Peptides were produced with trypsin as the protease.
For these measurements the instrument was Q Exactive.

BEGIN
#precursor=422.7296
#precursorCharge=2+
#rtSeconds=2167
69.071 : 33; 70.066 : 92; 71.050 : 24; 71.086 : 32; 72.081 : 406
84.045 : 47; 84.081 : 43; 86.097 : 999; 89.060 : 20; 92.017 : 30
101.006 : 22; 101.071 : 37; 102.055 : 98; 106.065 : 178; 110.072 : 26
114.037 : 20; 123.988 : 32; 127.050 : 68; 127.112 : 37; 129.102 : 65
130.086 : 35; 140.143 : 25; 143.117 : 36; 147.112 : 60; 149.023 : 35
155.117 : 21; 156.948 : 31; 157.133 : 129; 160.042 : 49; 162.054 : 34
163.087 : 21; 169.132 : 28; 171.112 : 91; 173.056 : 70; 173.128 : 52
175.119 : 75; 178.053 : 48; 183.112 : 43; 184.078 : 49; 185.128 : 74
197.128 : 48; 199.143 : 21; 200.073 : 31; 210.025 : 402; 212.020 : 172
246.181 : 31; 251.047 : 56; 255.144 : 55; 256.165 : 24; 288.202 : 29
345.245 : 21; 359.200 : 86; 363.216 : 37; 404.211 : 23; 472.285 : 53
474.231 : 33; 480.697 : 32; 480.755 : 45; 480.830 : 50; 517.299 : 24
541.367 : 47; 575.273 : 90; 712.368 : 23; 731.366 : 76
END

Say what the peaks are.
175.119: y1 +R
359.200: y3 +SP
474.231: y4 +D
575.273: y5 +T
731.366: y7 +GV
171.112: b2 +IG
255.144: y2-NH3
143.117: a2
70.066: imm P
72.081: imm V
86.097: imm L/I

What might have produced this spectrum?
1. IGVTDSPR, probability 0.98

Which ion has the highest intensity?
The peak at m/z 86.097 is imm L/I: the immonium ion of leucine or isoleucine.

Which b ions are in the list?
b2.